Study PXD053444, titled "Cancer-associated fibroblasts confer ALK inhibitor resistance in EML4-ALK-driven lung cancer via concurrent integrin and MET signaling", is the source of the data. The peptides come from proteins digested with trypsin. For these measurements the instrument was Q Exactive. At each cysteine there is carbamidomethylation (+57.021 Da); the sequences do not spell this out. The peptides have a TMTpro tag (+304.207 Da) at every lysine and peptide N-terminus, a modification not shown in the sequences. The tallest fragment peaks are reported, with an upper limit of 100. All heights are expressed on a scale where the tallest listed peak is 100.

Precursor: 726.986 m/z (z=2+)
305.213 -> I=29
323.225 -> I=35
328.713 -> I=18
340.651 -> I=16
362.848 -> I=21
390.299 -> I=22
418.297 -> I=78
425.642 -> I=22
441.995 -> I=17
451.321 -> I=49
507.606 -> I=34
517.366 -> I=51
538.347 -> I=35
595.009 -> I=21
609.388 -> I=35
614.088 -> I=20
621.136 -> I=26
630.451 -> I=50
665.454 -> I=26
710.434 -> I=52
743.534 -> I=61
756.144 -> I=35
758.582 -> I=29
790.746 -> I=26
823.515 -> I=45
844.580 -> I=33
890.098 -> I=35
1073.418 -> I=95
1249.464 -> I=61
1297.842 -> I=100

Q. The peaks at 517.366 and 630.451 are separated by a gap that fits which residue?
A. They sit 113.085 apart, and that matches leucine or isoleucine (L/I) (residue mass 113.084).

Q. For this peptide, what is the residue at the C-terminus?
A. Lysine (K).

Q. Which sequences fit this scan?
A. LVLLTASK [0.99]

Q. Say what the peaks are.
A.
mz,ion
305.213,tag ion
390.299,a1
418.297,b1
451.321,y1
517.366,b2
538.347,y2
609.388,y3
630.451,b3
710.434,y4
743.534,b4
823.515,y5
844.580,b5

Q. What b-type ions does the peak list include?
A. b1, b2, b3, b4 and b5.

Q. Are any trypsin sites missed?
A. Missed cleavages: none.

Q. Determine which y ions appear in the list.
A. y1, y2, y3, y4 and y5.

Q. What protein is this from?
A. FLYWCH family member 2 (FLYWCH2, Q96CP2), residues 42 to 49.